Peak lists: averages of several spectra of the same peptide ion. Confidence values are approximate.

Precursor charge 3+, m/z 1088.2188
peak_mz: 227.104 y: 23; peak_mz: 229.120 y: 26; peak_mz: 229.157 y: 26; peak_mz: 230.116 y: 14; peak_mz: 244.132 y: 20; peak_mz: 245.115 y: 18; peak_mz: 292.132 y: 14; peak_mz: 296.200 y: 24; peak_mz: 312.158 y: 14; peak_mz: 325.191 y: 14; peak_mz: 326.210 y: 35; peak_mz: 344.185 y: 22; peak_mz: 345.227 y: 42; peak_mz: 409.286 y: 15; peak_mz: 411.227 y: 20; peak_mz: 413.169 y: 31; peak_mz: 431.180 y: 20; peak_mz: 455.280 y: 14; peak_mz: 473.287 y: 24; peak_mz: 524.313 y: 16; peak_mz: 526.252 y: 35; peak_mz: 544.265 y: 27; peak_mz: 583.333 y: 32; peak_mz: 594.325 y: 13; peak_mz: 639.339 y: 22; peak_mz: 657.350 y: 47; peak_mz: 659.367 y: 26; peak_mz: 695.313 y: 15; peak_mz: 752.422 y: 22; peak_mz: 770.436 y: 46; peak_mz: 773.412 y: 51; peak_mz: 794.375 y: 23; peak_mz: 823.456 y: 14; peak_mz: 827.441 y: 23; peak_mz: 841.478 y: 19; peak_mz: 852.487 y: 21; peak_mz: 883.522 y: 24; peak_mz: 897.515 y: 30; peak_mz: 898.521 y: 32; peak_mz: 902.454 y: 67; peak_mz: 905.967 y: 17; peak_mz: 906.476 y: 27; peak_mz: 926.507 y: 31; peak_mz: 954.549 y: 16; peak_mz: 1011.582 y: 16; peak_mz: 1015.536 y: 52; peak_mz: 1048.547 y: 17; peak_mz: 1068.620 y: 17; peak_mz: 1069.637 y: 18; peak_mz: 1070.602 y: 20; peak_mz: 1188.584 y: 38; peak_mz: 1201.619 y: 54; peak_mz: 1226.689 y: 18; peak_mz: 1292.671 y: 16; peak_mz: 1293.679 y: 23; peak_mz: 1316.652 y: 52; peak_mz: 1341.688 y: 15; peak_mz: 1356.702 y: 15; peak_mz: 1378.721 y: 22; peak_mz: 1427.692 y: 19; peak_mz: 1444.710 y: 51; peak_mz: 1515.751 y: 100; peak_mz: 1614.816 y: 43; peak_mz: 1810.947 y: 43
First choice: DIDSILLLAGYYDPVVAQDWLENWQGLR
Conf.: very strong, 99%
Elemental formula: C151H224N36O45; Matched intensity: 62%; Order not shown by the fragments: D1-I2, D3-S4, Y11-D13, P14-V15, G26-R28
Assigned peaks: 345.227 (y3+), 473.287 (y4+), 659.367 (y5+), 773.412 (y6+), 902.454 (y7+), 1015.536 (y8+), 1201.619 (y9+), 1316.652 (y10+), 1444.710 (y11+), 1515.751 (y12+), 1614.816 (y13+), 1810.947 (y15+), 905.967 (y15++), 229.120 (b2+), 431.180 (b4+), 544.265 (b5+), 657.350 (b6+), 770.436 (b7+), 883.522 (b8+), 954.549 (b9+), 1011.582 (b10+), 455.280 (y4-H2O+), 1427.692 (y11-NH3+), 413.169 (b4-H2O+), 526.252 (b5-H2O+), 639.339 (b6-H2O+), 752.422 (b7-H2O+), 292.132 (int. AGY), 296.200 (int. PVV), 312.158 (int. DPV), 411.227 (int. DPVV), 906.476 (y15++ isotope)

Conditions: The material is from Escherichia coli. For these spectra the fragmentation method was HCD.